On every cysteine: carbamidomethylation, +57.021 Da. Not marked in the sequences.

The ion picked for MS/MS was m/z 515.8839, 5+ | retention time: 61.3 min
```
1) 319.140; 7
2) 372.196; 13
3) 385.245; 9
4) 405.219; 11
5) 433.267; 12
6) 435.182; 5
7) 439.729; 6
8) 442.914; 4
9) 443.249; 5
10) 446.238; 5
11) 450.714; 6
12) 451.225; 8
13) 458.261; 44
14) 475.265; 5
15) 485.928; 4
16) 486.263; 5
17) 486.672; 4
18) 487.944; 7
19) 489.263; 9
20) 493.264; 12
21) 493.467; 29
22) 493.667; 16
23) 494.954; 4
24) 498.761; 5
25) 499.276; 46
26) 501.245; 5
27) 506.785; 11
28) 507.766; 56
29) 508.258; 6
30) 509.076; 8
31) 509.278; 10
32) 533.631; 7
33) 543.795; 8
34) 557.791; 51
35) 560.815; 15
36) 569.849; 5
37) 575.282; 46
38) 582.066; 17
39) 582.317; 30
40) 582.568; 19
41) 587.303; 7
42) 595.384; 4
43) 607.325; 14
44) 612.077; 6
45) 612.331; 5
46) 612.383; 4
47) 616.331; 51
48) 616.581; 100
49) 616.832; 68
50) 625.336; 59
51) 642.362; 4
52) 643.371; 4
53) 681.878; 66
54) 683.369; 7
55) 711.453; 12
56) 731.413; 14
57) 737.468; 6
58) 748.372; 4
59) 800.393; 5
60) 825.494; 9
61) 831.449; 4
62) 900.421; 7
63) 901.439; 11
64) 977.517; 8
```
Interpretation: IHRDENLVHVLETQRAAGRTLF (prob. 90%)
Formula: C112H183N37O33 | Calculated mass: 2574.3779 Da | Mass error: +2.0 ppm | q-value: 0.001 | Source protein: 5'-nucleotidase (CHLRE_10g456900v5, A0A2K3DBK2) | Protein positions: 351-372 | Protein's organism: Chlamydomonas reinhardtii | Precursor neutral mass: 2574.383 Da | Order not shown by the fragments: H2-E5, N6-L7, T13-F22
Annotated peaks: b_9^3 = 372.196, b_10^3 = 405.219, b_7^2 = 439.729, b_11^3 = 442.914, internal VLET = 443.249, b_12^3 = 485.928, b_12^3 isotope = 486.263, y_13^3 = 487.944, b_8^2 = 489.263, y_21^5 = 493.264, y_21^5 isotope = 493.467, y_21^5 2nd isotope = 493.667, y_14^3 = 533.631, b_9^2 = 557.791, y_10^2 = 560.815, b_10^2 = 607.325, y_11-18^2 = 616.331, y_11-18^2 isotope = 616.832, y_11^2 = 625.336, y_17^3 = 642.362, y_12^2 = 681.878, y_13^2 = 731.413, b_8 = 977.517

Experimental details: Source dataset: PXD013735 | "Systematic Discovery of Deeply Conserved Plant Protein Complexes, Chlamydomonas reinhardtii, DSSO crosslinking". The specimen is from Chlamydomonas reinhardtii. Digest: chymotrypsin. MS instrument: Orbitrap Fusion Lumos | fragmentation: CID.